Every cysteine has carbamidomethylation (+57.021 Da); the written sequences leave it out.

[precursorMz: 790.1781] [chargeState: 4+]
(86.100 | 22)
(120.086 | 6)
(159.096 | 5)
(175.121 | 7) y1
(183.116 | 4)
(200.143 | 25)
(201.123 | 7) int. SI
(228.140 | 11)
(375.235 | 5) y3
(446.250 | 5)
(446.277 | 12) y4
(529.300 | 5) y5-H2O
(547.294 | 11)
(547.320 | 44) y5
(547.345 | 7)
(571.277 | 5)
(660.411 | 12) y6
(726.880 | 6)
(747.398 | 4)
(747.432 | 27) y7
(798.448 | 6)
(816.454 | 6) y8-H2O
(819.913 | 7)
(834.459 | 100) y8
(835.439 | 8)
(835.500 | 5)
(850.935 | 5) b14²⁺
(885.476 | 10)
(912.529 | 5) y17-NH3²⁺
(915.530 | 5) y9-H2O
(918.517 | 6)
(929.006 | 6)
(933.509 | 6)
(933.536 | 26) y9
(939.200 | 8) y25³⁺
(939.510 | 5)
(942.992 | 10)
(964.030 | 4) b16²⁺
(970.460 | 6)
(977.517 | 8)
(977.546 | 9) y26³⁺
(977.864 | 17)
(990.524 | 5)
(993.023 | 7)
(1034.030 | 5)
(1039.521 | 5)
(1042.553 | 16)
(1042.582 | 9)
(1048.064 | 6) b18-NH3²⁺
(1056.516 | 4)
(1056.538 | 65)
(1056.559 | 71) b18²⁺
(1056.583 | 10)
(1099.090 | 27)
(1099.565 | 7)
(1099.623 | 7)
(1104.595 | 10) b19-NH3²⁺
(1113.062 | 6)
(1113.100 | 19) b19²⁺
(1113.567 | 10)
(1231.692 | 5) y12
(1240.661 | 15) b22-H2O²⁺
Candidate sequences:
1. NLDIERPTYTNLNRLIGQIVSSITASLR - highly likely, 90%
Elemental formula: C137H233N41O44; Intensity explained: 51%; Bonds covered: 13 of 27; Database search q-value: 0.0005

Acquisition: Sample source (organism): Homo sapiens. Sample conditions: strain: 201B7 induced pluripotent stem cell line (passage 32); material: cell lysate tryptic digest. Protease for the digest: trypsin. The experiment used TripleTOF 5600 as its mass spectrometer.